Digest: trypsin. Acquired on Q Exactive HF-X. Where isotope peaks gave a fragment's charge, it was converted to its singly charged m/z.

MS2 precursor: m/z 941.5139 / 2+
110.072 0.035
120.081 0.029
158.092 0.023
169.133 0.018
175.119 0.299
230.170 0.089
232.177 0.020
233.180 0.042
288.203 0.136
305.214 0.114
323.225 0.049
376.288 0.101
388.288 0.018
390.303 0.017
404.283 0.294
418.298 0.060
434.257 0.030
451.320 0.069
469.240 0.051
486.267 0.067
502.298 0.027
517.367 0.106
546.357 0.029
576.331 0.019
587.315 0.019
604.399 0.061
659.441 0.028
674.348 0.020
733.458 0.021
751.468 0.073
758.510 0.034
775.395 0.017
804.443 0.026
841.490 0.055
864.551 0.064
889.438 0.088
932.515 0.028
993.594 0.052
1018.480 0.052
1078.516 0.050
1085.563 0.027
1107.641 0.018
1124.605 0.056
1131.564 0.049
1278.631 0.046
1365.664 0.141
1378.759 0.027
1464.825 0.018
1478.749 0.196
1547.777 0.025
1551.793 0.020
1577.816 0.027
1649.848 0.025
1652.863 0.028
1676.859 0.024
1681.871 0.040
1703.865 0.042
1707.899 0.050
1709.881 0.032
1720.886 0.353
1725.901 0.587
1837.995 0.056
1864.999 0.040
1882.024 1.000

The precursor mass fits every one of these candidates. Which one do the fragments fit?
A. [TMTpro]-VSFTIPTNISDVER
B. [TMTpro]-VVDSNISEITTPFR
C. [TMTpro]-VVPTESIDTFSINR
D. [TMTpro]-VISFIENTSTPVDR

(D)
Matched b and y ions by option: 4 for A, 4 for B, 4 for C and 19 for D.

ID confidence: 0.99
Annotation:
1882.024	parent+
175.119	y(1)+
404.283	b(1)+
1478.749	y(13)+
1365.664	y(12)+
305.214	whole tag
517.367	b(2)+
376.288	a(1)+
889.438	y(8)+
751.468	b(4)+
486.267	y(4)+
864.551	b(5)+
604.399	b(3)+
1018.480	y(9)+
993.594	b(6)+
469.240	y(4)-NH3+
1707.899	b(13)+
1131.564	y(10)+
1278.631	y(11)+
120.081	Imm-F
932.515	parent-H2O++
1378.759	b(10)-H2O+
158.092	y(1)-NH3+
733.458	b(4)-H2O+
674.348	y(6)+
587.315	y(5)+
1107.641	b(7)+
775.395	y(7)+